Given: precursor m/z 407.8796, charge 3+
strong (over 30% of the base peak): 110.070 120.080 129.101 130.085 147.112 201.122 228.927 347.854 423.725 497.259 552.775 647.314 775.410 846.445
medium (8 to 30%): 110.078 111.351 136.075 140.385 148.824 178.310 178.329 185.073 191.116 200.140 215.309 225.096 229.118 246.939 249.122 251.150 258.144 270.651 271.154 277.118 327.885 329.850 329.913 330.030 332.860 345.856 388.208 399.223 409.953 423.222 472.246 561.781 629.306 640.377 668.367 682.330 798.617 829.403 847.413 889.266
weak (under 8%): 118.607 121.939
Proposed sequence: VEFAKSHFEK, confident
Calculated monoisotopic mass: 1220.6190 Da | Error: -1.6 ppm | Cleavages seen: 7 of 9 | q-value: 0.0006 | Order not shown by the fragments: S6-H7, F8-E9
Peak labels: 129.101 y1-H2O, 201.122 a2, 120.080 imm(F), 497.259 y8 2+, 147.112 y1, 647.314 y5, 552.775 y9-H2O 2+, 846.445 y7, 775.410 y6, 423.725 y7 2+, 110.070 imm(H), 130.085 y1-NH3, 229.118 b2, 249.122 int(EF-CO), 561.781 y9 2+, 258.144 y2-H2O, 423.222 y3, 388.208 y6 2+, 200.140 int(AK), 629.306 y5-H2O, 277.118 int(EF), 225.096 int(SH)

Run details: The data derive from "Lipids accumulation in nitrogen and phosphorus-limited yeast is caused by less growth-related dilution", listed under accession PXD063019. The study covers Yarrowia lipolytica and Rhodotorula toruloides. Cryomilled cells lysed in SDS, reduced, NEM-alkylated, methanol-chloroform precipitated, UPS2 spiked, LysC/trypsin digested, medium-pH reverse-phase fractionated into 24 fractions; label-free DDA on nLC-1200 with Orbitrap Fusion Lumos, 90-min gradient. Sample details: strain: IFO0880; material: cells; method: label-free data-dependent acquisition, Orbitrap Fusion Lumos. Digest: trypsin. The fragments were produced by HCD.